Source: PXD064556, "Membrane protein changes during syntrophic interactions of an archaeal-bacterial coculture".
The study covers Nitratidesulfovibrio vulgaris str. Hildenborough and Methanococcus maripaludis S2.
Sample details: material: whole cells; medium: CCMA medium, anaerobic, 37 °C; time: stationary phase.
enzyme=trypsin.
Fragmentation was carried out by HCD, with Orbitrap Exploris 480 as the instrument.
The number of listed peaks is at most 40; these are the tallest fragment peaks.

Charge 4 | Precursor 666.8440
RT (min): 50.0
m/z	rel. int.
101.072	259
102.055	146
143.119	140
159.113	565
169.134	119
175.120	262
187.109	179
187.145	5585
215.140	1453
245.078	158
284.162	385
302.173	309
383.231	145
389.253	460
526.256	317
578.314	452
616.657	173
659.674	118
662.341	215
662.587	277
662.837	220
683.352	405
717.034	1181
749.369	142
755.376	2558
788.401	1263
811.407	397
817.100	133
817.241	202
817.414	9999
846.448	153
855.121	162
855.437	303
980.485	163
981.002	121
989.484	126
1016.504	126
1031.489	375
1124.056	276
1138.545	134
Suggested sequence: TLSVDTAEDLARVIEMMREDTLR, firm, 99%
PTMs: none | Precursor error: +7.9 ppm | Explained intensity: 91% | Cleavages seen: 11 of 22 | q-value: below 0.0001 | Protein match: 3-deoxy-D-manno-octulosonate cytidylyltransferase (DVU_0341, Q72F73) | Protein positions: 229-251 | Taxon: Nitratidesulfovibrio vulgaris | Measured neutral mass: 2663.347 Da
Identified fragments: y1 (175.120), y3 (389.253), y8^2+ (526.256), y14^3+ (578.314), y15^3+ (616.657), y16^3+ (659.674), y17^3+ (683.352), y18^3+ (717.034), y19^3+ (755.376), y20^3+ (788.401), y21^3+ (817.414), b2 (215.140), b3 (302.173), b20^2+ (1138.545), y16-NH3^2+ (980.485), y19-NH3^2+ (1124.056), b3-H2O (284.162), b4-H2O (383.231), a2 (187.145), parent-H2O^4+ (662.341), parent-NH3^4+ (662.587), internal SV-CO (159.113), internal SV (187.109), internal ED (245.078), Imm-E (102.055), parent-NH3^4+ 13C (662.837)